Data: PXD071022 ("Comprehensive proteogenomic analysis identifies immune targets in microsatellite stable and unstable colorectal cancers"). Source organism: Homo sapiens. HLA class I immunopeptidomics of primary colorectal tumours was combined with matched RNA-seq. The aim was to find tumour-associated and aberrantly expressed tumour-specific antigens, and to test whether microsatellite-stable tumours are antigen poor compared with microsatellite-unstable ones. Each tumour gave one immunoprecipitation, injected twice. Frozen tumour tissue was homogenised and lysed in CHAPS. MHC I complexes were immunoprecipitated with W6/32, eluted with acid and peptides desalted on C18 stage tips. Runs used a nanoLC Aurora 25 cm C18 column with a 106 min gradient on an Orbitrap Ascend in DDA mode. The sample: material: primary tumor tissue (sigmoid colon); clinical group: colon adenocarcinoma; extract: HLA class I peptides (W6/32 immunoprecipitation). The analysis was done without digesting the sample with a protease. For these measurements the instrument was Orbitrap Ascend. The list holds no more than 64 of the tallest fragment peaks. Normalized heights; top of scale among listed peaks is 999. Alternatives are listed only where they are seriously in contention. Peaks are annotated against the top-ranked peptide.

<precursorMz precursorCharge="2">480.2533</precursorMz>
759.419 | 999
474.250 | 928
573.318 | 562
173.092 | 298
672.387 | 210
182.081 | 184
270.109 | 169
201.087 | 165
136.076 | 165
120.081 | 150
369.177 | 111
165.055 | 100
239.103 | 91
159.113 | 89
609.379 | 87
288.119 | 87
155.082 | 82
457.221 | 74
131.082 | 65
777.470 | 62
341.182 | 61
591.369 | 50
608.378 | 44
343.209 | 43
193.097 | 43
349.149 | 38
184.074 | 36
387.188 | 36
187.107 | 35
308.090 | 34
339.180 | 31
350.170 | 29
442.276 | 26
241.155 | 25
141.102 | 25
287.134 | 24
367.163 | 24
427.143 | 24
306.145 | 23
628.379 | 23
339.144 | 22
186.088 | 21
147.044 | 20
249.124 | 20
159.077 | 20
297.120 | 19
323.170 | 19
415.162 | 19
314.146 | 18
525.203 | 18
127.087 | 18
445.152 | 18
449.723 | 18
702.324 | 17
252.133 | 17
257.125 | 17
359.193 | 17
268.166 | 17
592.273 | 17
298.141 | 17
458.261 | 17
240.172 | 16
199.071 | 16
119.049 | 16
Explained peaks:
y4	474.250
y5	573.318
y6	672.387
y7	759.419
b2	201.087
b3	288.119
b4	387.188
y4-NH3	457.221
b3-H2O	270.109
b4-H2O	369.177
a2	173.092
a4	359.193
internal SV-CO	159.113
internal SV	187.107
internal VPA	268.166
Likeliest peptide: AESVVPARM
Assignment confidence: 99%
Elemental formula: C40H70N12O13S
Organism: Homo sapiens
Neutral mass: 958.492 Da